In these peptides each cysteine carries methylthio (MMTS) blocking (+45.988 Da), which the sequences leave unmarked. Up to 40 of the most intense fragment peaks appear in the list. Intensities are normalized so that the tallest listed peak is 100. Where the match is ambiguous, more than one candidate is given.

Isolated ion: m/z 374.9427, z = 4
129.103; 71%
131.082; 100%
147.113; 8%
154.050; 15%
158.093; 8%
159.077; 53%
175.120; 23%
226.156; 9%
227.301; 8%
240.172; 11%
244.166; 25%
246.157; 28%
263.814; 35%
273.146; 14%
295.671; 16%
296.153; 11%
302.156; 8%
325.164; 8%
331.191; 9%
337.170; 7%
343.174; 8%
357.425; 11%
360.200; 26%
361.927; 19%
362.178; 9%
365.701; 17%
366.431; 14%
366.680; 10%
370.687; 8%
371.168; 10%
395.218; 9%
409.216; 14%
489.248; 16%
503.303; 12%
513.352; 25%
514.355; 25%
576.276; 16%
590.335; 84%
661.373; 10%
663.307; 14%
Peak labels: 175.120 (y1+), 246.157 (y2+), 360.200 (y3+), 489.248 (y4+), 576.276 (y5+), 663.307 (y6+), 129.103 (b2++), 158.093 (y1-NH3+), 343.174 (y3-NH3+), 240.172 (b2-NH3+), 409.216 (b7-NH3++), 370.687 (p-NH3++++)
Likeliest peptide: KKPEDVHSSENAR
Confidence in the match: very strong
Monoisotopic mass: 1495.7379 Da | Explained intensity: 29% | Neutral mass: 1495.742 Da

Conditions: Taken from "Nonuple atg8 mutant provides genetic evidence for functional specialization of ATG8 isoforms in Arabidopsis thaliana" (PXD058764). Biological source: Arabidopsis thaliana. Sample details: strain: Col-0; material: seedlings, 7-day-old; extract: streptavidin pull-down of biotinylated proteins, on-bead trypsin digest. Peptides were produced with trypsin as the protease. Setup: Orbitrap Exploris 480, HCD.